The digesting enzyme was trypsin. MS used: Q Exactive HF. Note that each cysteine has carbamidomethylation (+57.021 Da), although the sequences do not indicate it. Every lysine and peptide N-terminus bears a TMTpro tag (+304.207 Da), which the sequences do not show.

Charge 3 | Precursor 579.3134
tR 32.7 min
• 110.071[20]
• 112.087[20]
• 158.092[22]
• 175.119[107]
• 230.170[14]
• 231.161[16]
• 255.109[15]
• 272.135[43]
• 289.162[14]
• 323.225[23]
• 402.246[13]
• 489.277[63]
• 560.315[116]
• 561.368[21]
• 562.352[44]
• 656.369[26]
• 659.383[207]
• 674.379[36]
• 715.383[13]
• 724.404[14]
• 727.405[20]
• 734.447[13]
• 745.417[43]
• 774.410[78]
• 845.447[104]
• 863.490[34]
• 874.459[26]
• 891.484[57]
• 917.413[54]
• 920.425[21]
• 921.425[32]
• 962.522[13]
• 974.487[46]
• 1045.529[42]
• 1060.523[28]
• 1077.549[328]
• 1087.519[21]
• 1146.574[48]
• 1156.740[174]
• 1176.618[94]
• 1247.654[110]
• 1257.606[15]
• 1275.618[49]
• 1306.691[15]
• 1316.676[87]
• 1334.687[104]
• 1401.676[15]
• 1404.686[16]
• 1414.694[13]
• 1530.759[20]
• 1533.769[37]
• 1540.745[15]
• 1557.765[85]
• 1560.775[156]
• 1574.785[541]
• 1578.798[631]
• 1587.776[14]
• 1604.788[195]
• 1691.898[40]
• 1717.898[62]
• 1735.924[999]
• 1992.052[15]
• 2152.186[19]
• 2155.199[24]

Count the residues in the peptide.
13 residues.

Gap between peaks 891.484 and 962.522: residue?
Observed 71.038, residue mass 71.037, matched to alanine (A).

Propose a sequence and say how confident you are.
RETAEADVASLNR (99%)

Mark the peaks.
ion	m/z
y1	175.119
y2	289.162
y3	402.246
y4	489.277
y5	560.315
y6	659.383
y7	774.410
y8	845.447
y9	974.487
y10	1045.529
y11	1146.574
y12	1275.618
b1^2	231.161
b5	891.484
b6	962.522
b7	1077.549
b8	1176.618
b9	1247.654
b10	1334.687
y1-17	158.092
y2-17	272.135
y12-18	1257.606
b3-17	674.379
b4-17	745.417
b5-17	874.459
b7-17	1060.523
b10-18	1316.676
b11-18^2	715.383
a5	863.490
a10	1306.691
precursor	1735.924
imm. R-17	112.087